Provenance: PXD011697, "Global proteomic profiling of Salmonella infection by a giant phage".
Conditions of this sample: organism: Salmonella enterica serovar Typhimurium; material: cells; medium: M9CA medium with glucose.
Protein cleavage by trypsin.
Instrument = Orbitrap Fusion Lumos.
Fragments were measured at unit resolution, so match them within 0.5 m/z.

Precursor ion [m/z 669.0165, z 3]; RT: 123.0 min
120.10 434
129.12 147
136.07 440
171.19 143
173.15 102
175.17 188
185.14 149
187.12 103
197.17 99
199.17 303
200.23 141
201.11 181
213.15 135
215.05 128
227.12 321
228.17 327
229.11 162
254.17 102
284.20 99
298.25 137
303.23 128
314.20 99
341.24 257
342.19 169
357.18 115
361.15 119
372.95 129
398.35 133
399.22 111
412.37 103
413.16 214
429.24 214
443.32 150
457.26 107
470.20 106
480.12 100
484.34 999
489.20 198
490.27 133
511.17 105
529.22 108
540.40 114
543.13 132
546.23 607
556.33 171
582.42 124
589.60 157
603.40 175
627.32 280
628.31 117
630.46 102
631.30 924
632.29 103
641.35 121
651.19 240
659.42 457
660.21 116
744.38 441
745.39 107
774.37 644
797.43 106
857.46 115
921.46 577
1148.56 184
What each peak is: 484.34 b5, 631.30 b6 or y11^2+, 774.37 y7, 546.23 y5, 921.46 y8, 659.42 y6, 744.38 b7, 120.10 immonium F, 227.12 b2, 199.17 a2, 413.16 b4, 489.20 y4, 175.17 y1, 1148.56 y10, 543.13 b10^2+, 303.23 y2, 641.35 y6-18, 857.46 b8, 529.22 y5-17, 745.39 b7 iso1, 314.20 a3
What it could be:
1. (+26)-VTDAAFIINLFDLGGEQR - 85%
Theoretical neutral mass: 2004.0316 Da; Bonds covered: 12 of 17; Observed mass: 2004.028 Da